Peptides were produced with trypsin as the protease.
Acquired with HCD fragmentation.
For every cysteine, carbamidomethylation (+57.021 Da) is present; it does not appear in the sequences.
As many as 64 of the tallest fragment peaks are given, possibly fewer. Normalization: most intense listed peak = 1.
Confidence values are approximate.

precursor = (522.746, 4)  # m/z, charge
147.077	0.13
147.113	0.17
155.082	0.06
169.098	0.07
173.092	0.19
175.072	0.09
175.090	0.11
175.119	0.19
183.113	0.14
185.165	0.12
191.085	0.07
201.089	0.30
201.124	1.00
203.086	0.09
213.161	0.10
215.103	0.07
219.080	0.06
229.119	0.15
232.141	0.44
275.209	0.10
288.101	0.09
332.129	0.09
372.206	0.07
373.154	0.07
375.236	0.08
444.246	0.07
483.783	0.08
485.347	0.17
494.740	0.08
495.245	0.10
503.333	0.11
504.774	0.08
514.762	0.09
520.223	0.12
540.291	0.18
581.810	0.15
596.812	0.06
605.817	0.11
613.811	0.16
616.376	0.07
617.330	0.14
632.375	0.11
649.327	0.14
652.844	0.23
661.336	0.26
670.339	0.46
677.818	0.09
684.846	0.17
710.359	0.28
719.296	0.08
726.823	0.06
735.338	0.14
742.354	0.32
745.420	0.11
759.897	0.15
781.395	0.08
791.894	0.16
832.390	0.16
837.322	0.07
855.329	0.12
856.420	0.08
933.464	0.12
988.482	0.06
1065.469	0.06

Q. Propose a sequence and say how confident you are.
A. SSMAEVDAAM(+15.99)AARPHSIDGR, secure, 99%

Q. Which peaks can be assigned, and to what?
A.
| m/z | ion |
|---|---|
| 147.077 | a2 |
| 175.072 | b2 |
| 175.119 | y1 |
| 232.141 | y2 |
| 288.101 | b3-18 |
| 332.129 | int MAE |
| 495.245 | y14^3 |
| 504.774 | y9^2 |
| 540.291 | y10^2 |
| 581.810 | y11-64^2 |
| 613.811 | y11^2 |
| 617.330 | y12-64^2 |
| 649.327 | y12^2 |
| 652.844 | y13-64^2 |
| 684.846 | y13^2 |
| 710.359 | y14-64^2 |
| 742.354 | y14^2 |
| 759.897 | y15-64^2 |
| 781.395 | y7 |
| 791.894 | y15^2 |
| 856.420 | y16^2 |